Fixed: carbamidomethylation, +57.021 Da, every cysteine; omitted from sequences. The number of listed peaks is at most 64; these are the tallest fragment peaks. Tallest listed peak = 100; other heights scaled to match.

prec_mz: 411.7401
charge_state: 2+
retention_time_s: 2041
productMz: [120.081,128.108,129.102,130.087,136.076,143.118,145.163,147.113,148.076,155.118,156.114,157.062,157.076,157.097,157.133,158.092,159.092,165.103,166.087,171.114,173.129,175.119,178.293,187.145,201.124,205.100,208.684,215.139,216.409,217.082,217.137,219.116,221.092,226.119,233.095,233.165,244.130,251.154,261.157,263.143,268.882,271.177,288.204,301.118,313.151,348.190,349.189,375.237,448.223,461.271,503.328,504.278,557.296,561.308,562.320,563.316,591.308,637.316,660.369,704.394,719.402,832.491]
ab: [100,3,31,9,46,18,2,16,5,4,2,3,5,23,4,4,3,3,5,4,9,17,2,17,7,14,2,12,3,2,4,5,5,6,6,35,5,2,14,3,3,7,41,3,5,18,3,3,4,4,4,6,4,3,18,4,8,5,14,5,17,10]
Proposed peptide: FITLSNK
Confidence in the match: 95%
PTMs: none; Formula: C38H63N9O11; Monoisotopic mass: 821.4647 Da; Precursor error: +1.1 ppm; Intensity explained: 38%; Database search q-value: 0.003; Organism: Proteus mirabilis; Neutral mass: 821.466 Da; Residues whose order the peaks leave open: F1-I2
Peak labels: {"147.113": "y1+", "348.190": "y3+", "461.271": "y4+", "261.157": "b2+", "562.320": "b5+", "129.102": "y1-H2O+", "130.087": "y1-NH3+", "244.130": "y2-NH3+", "233.165": "a2+", "120.081": "imm(F)"}

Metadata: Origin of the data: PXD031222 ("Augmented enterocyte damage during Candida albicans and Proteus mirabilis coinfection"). The study's record names Candida albicans and Proteus mirabilis HI4320. Experimental condition: strain: HI4320; medium: KBM cell culture medium; treatment: none (unconditioned medium); time: 5 h. The proteins underwent trypsin digestion. The experiment used Q Exactive HF as its mass spectrometer.